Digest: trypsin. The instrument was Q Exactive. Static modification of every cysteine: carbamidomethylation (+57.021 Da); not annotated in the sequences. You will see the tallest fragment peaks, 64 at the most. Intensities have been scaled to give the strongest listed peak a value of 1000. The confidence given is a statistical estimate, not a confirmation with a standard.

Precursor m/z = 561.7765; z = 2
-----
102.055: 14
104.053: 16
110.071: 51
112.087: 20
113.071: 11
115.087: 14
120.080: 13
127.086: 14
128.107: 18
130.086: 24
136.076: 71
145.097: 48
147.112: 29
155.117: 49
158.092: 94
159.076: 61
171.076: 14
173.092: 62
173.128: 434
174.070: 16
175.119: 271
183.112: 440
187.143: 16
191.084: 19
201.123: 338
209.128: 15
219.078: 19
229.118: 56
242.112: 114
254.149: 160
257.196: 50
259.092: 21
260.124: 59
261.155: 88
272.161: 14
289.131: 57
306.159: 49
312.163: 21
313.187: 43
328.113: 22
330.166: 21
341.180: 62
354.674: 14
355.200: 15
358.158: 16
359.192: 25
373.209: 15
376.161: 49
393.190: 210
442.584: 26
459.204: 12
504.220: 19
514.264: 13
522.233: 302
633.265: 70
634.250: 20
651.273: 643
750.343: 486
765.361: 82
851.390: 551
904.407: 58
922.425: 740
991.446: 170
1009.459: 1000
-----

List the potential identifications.
#1 ISATVEESMR - confident

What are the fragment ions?
y9 = 1009.459 | y8 = 922.425 | y5 = 651.273 | y7 = 851.390 | y6 = 750.343 | b2-18 = 183.112 | a2 = 173.128 | b2 = 201.123 | y4 = 522.233 | y1 = 175.119 | y3 = 393.190 | y9-18 = 991.446 | b3-18 = 254.149 | SAT-18 internal = 242.112 | y1-17 = 158.092 | y5-18 = 633.265 | AT internal = 173.092 | SA internal = 159.076 | SAT internal = 260.124 | y2-17 = 289.131 | VE internal = 229.118 | y3-17 = 376.161 | y2 = 306.159 | AT-28 internal = 145.097 | SATV internal = 359.192 | TVE internal = 330.166 | EE internal = 259.092 | y5-17 = 634.250 | Imm-R-17 = 112.087 | SM internal = 219.078 | SM-28 internal = 191.084 | y4-18 = 504.220 | VEE internal = 358.158 | Imm-M = 104.053 | b4-18 = 355.200 | b4 = 373.209 | Imm-E = 102.055 | b3 = 272.161 | TVEE internal = 459.204

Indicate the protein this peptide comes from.
Large ribosomal subunit protein bL21 (rplU, A0AA87NUY0, Treponema medium), residues 59 to 68.

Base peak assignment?
m/z 1009.459 is due to y9, that is, the last 9 residues (SATVEESMR), charge 1+.